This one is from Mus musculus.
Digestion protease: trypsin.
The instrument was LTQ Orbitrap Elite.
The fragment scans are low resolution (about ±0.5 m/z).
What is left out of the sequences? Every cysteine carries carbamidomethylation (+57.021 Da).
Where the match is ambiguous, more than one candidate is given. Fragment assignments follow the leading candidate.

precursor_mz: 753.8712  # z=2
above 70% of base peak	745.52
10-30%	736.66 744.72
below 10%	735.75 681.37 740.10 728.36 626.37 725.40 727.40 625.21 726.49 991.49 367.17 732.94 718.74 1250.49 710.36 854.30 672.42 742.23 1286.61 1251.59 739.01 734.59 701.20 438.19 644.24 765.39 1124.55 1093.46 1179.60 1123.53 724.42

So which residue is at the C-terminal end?
That is lysine (K).

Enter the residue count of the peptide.
It contains 13 residues.

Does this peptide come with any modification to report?
No modification to report.

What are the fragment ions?
744.72 prec-H2O++

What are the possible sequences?
1. QKASTHETWAYGK, 0.99

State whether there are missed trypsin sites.
Cleavage did not occur after K2; the total is 1.

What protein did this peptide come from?
Alpha-actinin-2 (Actn2, Q9JI91), residues 408 to 420.